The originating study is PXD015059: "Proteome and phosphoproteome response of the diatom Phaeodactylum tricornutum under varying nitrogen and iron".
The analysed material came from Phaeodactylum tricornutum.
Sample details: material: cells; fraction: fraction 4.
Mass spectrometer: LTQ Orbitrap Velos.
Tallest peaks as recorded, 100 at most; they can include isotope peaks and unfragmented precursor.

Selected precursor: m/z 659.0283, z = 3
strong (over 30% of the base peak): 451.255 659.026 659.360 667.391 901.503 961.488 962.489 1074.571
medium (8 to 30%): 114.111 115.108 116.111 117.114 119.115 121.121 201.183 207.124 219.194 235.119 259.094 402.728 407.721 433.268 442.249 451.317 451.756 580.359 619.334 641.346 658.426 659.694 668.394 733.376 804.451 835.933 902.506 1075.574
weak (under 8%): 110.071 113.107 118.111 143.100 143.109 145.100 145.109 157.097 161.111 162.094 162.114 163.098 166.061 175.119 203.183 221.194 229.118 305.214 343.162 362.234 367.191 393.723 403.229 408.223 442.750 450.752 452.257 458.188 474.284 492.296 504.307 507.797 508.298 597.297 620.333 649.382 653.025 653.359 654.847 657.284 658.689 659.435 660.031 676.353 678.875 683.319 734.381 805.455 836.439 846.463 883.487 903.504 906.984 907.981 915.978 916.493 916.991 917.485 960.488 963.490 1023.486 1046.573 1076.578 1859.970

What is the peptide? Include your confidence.
[iTRAQ8plex]-GAADGGLDIPHSEK[iTRAQ8plex] (near certain)

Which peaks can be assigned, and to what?
imm. H 110.071
tag reporter 113.107
tag reporter 114.111
tag reporter 115.108
tag reporter 116.111
tag reporter 117.114
tag reporter 118.111
tag reporter 119.115
tag reporter 121.121
internal PH-CO 207.124
internal LD 229.118
internal PH 235.119
cleaved tag 305.214
internal DGGL 343.162
b1 362.234
y4-H2O++ 393.723
y4++ 402.728
y4++ isotope 403.229
b2 433.268
y5-H2O++ 442.249
y5-H2O++ isotope 442.750
y5++ 451.255
y1 451.317
y5++ isotope 451.756
y5++ 2nd isotope 452.257
b3 504.307
y6++ 507.797
y6++ isotope 508.298
y2 580.359
b4 619.334
b4 isotope 620.333
y3-H2O 649.382
prec-H2O+++ 653.025
prec-H2O+++ isotope 653.359
b11++ 654.847
prec+++ 659.026
prec+++ isotope 659.360
prec+++ 2nd isotope 659.694
prec+++ 3rd isotope 660.031
y3 667.391
y3 isotope 668.394
b5 676.353
y10++ 678.875
b6 733.376
b6 isotope 734.381
y4 804.451
y4 isotope 805.455
b7 846.463
y5-H2O 883.487
y5 901.503
y5 isotope 902.506
y5 2nd isotope 903.504
b8 961.488
b8 isotope 962.489
b8 2nd isotope 963.490
a9 1046.573
b9 1074.571
b9 isotope 1075.574
b9 2nd isotope 1076.578